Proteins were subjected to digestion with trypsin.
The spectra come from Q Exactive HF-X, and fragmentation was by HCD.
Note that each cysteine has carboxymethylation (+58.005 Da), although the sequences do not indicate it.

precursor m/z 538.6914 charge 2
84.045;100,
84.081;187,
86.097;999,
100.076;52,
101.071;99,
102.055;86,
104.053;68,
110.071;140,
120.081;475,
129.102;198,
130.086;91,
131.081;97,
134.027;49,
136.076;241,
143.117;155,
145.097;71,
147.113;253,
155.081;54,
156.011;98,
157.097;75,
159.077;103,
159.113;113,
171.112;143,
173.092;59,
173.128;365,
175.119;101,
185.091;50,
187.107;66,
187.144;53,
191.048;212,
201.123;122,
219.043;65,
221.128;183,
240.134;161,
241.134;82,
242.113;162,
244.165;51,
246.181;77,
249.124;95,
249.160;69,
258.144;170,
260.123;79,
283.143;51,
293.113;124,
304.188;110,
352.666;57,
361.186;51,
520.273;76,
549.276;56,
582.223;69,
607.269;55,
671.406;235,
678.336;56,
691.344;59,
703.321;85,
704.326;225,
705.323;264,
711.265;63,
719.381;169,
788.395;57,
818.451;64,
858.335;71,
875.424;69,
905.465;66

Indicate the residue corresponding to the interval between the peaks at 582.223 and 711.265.
The separation is 129.042, consistent with glutamate (E) at residue mass 129.043.

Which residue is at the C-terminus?
Lysine, symbol K.

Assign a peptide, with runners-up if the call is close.
GCFECCIK
Conf.: very high
Next best: none in contention

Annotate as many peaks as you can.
[(84.045, "immonium E-H2O"), (84.081, "immonium K-NH3"), (86.097, "immonium L/I"), (102.055, "immonium E"), (120.081, "immonium F"), (129.102, "y1-H2O"), (130.086, "y1-NH3"), (147.113, "y1"), (191.048, "a2"), (219.043, "b2"), (582.223, "y4"), (711.265, "y5"), (858.335, "y6")]
Another precursor seems to contribute: ATSVGLTWSR [z=2] - b2 173.092, y1 175.119, b3 260.123, y4 549.276, y6 719.381, y7 818.451